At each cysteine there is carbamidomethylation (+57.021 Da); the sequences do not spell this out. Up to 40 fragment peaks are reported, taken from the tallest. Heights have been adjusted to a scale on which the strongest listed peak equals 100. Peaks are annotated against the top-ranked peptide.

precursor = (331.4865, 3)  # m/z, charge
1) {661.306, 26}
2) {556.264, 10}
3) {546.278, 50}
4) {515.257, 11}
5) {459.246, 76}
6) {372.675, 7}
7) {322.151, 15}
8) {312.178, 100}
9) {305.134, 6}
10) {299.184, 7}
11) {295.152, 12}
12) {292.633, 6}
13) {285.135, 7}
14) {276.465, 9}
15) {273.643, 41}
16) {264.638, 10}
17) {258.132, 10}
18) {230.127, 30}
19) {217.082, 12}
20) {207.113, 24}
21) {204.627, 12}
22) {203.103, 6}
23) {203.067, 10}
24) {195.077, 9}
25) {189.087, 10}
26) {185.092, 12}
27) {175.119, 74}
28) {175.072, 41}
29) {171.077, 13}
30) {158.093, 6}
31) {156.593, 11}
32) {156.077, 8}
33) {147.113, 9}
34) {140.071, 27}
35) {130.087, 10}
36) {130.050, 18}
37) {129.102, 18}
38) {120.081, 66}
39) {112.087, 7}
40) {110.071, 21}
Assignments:
* 175.119 = y1 +R
* 312.178 = y2 +H
* 156.593 = y2++
* 459.246 = y3 +F
* 230.127 = y3++
* 546.278 = y4 +S
* 273.643 = y4++
* 661.306 = y5 +D
* 158.093 = y1-NH3
* 295.152 = y2-NH3
* 264.638 = y4-H2O++
* 322.151 = y5-H2O++
* 372.675 = y6-H2O++
* 203.103 = a2
* 175.072 = int DS-CO
* 189.087 = int TD-CO
* 203.067 = int DS
* 217.082 = int TD
* 285.135 = int FH
* 110.071 = imm. H
* 112.087 = imm. R-NH3
* 120.081 = imm. F
Candidate peptides:
1. ETTDSFHR - 99%
Modifications: none
Calculated monoisotopic mass: 991.4359 Da
Error: +1.8 ppm
Explained intensity: 75%
Bonds covered: 5 of 7
Protein match: Di-N-acetylchitobiase (CTBS, Q01459)
Taxon: Homo sapiens
Order not fixed by the main ion series: E1-T3

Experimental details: The specimen is from Homo sapiens. Sample conditions: clinical group: histologically normal; time: adult; material: natural killer cells; extract: SDS-PAGE gel protein fractionation; method: gel fractionation, LTQ Orbitrap Elite; fraction: 15. Protein cleavage by trypsin. These are HCD spectra.